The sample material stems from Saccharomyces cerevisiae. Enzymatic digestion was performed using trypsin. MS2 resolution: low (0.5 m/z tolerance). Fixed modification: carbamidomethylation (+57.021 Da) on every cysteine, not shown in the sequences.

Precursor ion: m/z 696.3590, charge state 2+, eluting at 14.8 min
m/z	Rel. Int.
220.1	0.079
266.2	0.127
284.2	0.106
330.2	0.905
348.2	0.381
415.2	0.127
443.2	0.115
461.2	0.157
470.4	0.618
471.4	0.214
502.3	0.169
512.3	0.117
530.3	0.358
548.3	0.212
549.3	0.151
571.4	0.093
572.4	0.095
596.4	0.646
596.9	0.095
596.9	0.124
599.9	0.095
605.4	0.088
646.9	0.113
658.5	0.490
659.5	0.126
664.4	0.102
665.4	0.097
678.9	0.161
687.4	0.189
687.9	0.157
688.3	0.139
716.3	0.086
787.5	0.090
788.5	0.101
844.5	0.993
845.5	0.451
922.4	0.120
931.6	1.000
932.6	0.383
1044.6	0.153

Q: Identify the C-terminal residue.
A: The residue is lysine (K).

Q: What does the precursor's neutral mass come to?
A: From (m/z − 1.00728) × 2 we get 1390.703 Da.

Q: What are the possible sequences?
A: EAM(+15.99)LSGESTPLLK
Probability correct: 99%

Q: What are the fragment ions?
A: 470.4 (y4) | 571.4 (y5) | 658.5 (y6) | 787.5 (y7) | 844.5 (y8) | 931.6 (y9) | 1044.6 (y10) | 596.4 (y11 2+) | 348.2 (b3) | 461.2 (b4) | 548.3 (b5) | 605.4 (b6) | 922.4 (b9) | 330.2 (b3-H2O) | 443.2 (b4-H2O) | 530.3 (b5-H2O) | 716.3 (b7-H2O) | 687.4 (p-H2O 2+) | 471.4 (y4 isotope) | 659.5 (y6 isotope) | 845.5 (y8 isotope) | 932.6 (y9 isotope)

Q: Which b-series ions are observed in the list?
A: b3, b4, b5, b6 and b9.